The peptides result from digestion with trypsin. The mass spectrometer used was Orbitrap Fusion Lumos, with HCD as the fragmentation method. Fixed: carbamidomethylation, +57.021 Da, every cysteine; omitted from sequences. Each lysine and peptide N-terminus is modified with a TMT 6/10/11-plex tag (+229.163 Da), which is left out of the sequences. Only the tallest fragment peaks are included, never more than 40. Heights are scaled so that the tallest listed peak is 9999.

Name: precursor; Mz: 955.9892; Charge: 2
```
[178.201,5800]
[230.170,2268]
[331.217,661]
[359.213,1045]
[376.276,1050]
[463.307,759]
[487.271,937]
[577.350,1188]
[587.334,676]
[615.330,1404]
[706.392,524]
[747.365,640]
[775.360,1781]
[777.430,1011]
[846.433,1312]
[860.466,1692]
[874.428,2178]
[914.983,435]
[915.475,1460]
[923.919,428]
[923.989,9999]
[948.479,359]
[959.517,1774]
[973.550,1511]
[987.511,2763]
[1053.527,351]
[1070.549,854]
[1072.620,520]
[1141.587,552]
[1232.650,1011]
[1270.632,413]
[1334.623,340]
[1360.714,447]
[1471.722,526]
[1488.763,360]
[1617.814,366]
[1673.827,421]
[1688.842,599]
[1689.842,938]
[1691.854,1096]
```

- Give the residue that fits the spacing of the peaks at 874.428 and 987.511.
  The interval measures 113.083 and matches leucine or isoleucine (L/I), residue mass 113.084.

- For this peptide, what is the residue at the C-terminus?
  K, that is, lysine.

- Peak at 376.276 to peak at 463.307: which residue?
  Delta = 87.031; match: serine (S) (residue mass 87.032).

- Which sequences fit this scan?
  EQQCVIM[Oxidation]AENSK 99%

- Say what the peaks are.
  230.170 intact tag | 331.217 a1 | 359.213 b1 | 376.276 y1 | 463.307 y2 | 487.271 b2 | 577.350 y3 | 587.334 a3 | 615.330 b3 | 706.392 y4 | 747.365 a4 | 775.360 b4 | 777.430 y5 | 846.433 a5 | 860.466 y6-CH4SO | 874.428 b5 | 923.989 prec-CH4SO^2 | 959.517 a6 | 973.550 y7-CH4SO | 987.511 b6 | 1070.549 b7-CH4SO | 1072.620 y8-CH4SO | 1141.587 b8-CH4SO | 1232.650 y9-CH4SO | 1270.632 b9-CH4SO | 1334.623 b9 | 1360.714 y10-CH4SO | 1488.763 y11-CH4SO

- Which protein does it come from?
  Plasminogen (Plg, P20918), residues 70 to 81.

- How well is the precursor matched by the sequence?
  The deviation from the calculated m/z of 955.9894 is -0.3 ppm.

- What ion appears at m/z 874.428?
  m/z 874.428 is labelled b5, which refers to the first 5 residues (EQQCV), charge 1+.

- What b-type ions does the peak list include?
  b1, b2, b3, b4, b5, b6 and b9.